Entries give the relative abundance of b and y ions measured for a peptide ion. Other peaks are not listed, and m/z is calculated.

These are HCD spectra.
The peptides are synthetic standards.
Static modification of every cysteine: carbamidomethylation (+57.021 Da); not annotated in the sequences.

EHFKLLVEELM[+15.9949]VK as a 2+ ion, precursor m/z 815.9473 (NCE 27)
147.113,152 (y1)
246.181,152 (y2)
267.109,999 (b2)
393.217,174 (y3)
414.177,760 (b3)
506.301,239 (y4)
542.272,261 (b4)
609.362,65 (y10 2+)
619.843,109 (b10 2+)
635.343,195 (y5)
655.356,348 (b5)
682.897,152 (y11 2+)
693.360,152 (b11 2+)
742.895,109 (b12 2+)
751.426,391 (y12 2+)
764.386,391 (y6)
768.440,304 (b6)
863.454,500 (y7)
867.509,174 (b7)
976.538,760 (y8)
996.551,109 (b8)
1089.622,673 (y9)
1125.594,130 (b9)
1217.717,391 (y10)
1238.678,87 (b10)
1364.786,500 (y11)
1385.713,87 (b11)

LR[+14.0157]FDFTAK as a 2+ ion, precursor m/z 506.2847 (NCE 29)
147.113,889 (y1)
218.150,559 (y2)
284.208,10 (b2)
319.198,130 (y3)
397.713,120 (b6 2+)
431.277,10 (b3)
433.232,10 (b7 2+)
466.266,380 (y4)
546.303,849 (b4)
693.372,400 (b5)
728.361,140 (y6)
794.420,739 (b6)
865.457,999 (b7)

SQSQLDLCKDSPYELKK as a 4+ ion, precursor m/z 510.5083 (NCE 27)
147.113,80 (y1)
194.650,20 (y3 2+)
216.098,999 (b2)
275.208,50 (y2)
303.130,50 (b3)
388.292,100 (y3)
389.229,150 (y6 2+)
423.217,20 (y10 3+)
431.188,30 (b4)
432.745,100 (y7 2+)
460.911,130 (y11 3+)
490.258,50 (y8 2+)
499.254,80 (y12 3+)
517.334,200 (y4)
536.948,90 (y13 3+)
544.273,20 (b5)
554.306,80 (y9 2+)
579.634,70 (y14 3+)
588.272,20 (b10 2+)
608.645,689 (y15 3+)
631.788,50 (b11 2+)
634.321,260 (y10 2+)
651.331,10 (y16 3+)
659.299,30 (b6)
680.398,100 (y5)
690.863,280 (y11 2+)
748.377,569 (y12 2+)
777.451,140 (y6)
804.919,899 (y13 2+)
864.483,50 (y7)
868.948,30 (y14 2+)
979.509,40 (y8)
1107.604,20 (y9)

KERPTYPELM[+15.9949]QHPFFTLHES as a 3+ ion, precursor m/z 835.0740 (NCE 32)
106.050,96 (y1)
235.092,74 (y2)
372.151,999 (y3)
388.208,42 (b6 2+)
414.246,319 (b3)
436.735,53 (b7 2+)
485.235,117 (y4)
489.240,74 (y8 2+)
501.256,170 (b8 2+)
557.798,159 (b9 2+)
586.283,117 (y5)
631.316,117 (b10 2+)
695.345,85 (b11 2+)
733.352,170 (y6)
763.875,298 (b12 2+)
775.410,266 (b6)
812.401,64 (b13 2+)
880.420,85 (y7)
885.935,96 (b14 2+)
959.469,181 (b15 2+)
977.473,414 (y8)
1001.505,723 (b8)
1009.993,149 (b16 2+)
1066.535,223 (b17 2+)
1114.589,96 (b9)
1389.683,53 (b11)

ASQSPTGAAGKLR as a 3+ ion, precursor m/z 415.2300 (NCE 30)
159.076,220 (b2)
175.119,120 (y1)
237.163,30 (y4 2+)
272.682,100 (y5 2+)
287.135,20 (b3)
288.203,70 (y2)
308.200,50 (y6 2+)
336.711,160 (y7 2+)
374.167,30 (b4)
387.235,240 (y8 2+)
416.298,50 (y3)
435.761,999 (y9 2+)
473.319,350 (y4)
479.277,579 (y10 2+)
535.285,160 (b12 2+)
543.307,20 (y11 2+)
544.357,390 (y5)
586.823,30 (y12 2+)
615.394,160 (y6)
672.415,669 (y7)
773.463,480 (y8)
870.516,350 (y9)
957.548,60 (y10)

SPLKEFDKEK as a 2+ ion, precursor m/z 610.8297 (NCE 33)
147.113,480 (y1)
185.092,649 (b2)
276.155,340 (y2)
298.176,420 (b3)
404.250,549 (y3)
426.271,200 (b4)
462.245,170 (y7 2+)
473.256,60 (b8 2+)
518.787,280 (y8 2+)
519.277,300 (y4)
537.777,260 (b9 2+)
555.314,280 (b5)
567.314,819 (y9 2+)
666.346,380 (y5)
702.382,110 (b6)
795.388,999 (y6)
817.409,420 (b7)
923.483,849 (y7)
945.504,180 (b8)
1036.567,450 (y8)
1074.547,260 (b9)
1133.620,40 (y9)

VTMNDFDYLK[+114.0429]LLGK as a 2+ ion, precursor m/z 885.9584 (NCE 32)
147.113,170 (y1)
201.123,509 (b2)
204.134,999 (y2)
317.218,639 (y3)
430.302,719 (y4)
446.207,70 (b4)
474.797,30 (y7 2+)
561.234,110 (b5)
605.845,30 (y9 2+)
672.440,639 (y5)
708.302,40 (b6)
720.380,60 (y11 2+)
785.524,410 (y6)
785.900,90 (y12 2+)
823.329,40 (b7)
836.424,40 (y13 2+)
948.588,599 (y7)
986.392,40 (b8)
1063.615,849 (y8)
1099.476,40 (b9)
1210.683,559 (y9)
1325.710,470 (y10)
1341.614,40 (b10)
1439.753,539 (y11)
1570.793,190 (y12)

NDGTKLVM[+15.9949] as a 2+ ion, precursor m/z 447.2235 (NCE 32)
166.053,999 (y1)
230.077,90 (b2)
265.122,160 (y2)
378.206,30 (y3)
388.146,10 (b4)
506.301,50 (y4)
607.348,30 (y5)
629.325,470 (b6)
664.370,150 (y6)
728.394,160 (b7)
779.397,40 (y7)

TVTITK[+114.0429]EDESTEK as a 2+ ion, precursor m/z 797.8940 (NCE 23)
147.113,40 (y1)
201.123,140 (b2)
302.171,180 (b3)
415.255,70 (b4)
464.235,70 (y4)
516.303,60 (b5)
590.770,110 (y9 2+)
593.278,70 (y5)
647.312,180 (y10 2+)
697.836,999 (y11 2+)
708.305,110 (y6)
758.441,60 (b6)
837.347,170 (y7)
887.483,60 (b7)
1002.510,70 (b8)
1079.485,280 (y8)
1131.553,50 (b9)
1180.533,589 (y9)
1293.617,160 (y10)
1394.665,240 (y11)

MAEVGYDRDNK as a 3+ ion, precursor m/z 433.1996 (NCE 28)
147.113,290 (y1)
203.085,390 (b2)
261.156,729 (y2)
332.127,170 (b3)
405.691,110 (y6 2+)
434.201,390 (y7 2+)
483.736,679 (y8 2+)
532.284,190 (y4)
548.257,340 (y9 2+)
583.775,789 (y10 2+)
647.311,230 (y5)
810.374,160 (y6)
867.396,999 (y7)
966.464,310 (y8)

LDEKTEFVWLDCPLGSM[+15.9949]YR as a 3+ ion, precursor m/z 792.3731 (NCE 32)
175.119,90 (y1)
229.118,140 (b2)
338.182,80 (y2)
358.161,50 (b3)
371.681,20 (y6 2+)
420.208,340 (y7 2+)
485.218,30 (y3)
486.256,80 (b4)
500.223,110 (y8 2+)
572.250,100 (y4)
574.785,80 (b9 2+)
587.304,70 (b5)
629.271,609 (y5)
707.318,30 (y11 2+)
716.346,140 (b6)
742.355,270 (y6)
839.408,999 (y7)
863.415,230 (b7)
902.435,40 (b15 2+)
962.483,629 (b8)
999.439,280 (y8)
1114.466,370 (y9)
1148.562,230 (b9)
1227.550,100 (y10)
1261.646,40 (b10)
1376.673,50 (b11)
1413.629,30 (y11)